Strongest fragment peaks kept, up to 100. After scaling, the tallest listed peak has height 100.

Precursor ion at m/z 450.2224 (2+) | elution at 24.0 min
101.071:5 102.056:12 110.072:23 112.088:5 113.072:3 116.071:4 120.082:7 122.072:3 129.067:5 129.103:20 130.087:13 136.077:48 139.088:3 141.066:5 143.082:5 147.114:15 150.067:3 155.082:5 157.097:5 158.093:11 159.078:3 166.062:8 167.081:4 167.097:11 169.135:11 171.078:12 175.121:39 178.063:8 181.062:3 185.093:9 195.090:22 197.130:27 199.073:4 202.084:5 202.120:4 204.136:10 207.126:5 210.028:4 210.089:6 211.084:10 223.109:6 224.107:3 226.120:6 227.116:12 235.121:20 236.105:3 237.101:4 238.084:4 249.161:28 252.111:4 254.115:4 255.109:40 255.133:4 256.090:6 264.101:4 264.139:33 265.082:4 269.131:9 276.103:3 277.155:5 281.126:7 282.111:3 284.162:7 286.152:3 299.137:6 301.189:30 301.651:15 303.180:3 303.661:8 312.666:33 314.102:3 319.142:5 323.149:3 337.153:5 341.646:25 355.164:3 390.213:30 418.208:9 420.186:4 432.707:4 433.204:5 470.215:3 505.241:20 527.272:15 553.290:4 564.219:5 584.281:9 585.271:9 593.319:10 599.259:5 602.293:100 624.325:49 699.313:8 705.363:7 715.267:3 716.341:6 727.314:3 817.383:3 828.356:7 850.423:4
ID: GHGAFEPGK - 0.85
Matched intensity: 17% | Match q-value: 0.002 | Measured neutral mass: 898.430 Da | Termini: one end was not made by the enzyme | Order taken from the database: G1-H2
Peaks accounted for:
147.114,y(1) +K
204.136,y(2) +G
301.189,y(3) +P
705.363,y(7)
195.090,b(2) +GH
252.111,b(3) +G
323.149,b(4) +A
470.215,b(5) +F
599.259,b(6) +E
129.103,y(1)-H2O
130.087,y(1)-NH3
284.162,y(3)-NH3
102.056,immonium E
110.072,immonium H
120.082,immonium F

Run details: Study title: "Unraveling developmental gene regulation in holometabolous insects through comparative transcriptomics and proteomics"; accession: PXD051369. Source organism: Bombyx mori. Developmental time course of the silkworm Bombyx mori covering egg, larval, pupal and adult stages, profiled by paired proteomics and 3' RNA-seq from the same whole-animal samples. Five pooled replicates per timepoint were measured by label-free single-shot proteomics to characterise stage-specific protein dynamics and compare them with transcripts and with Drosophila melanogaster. Sample details: material: whole animal; time: egg, freshly laid (white); stage: egg. The proteins had been digested by trypsin. Fragmentation was carried out by HCD, with Orbitrap Exploris 480 as the instrument.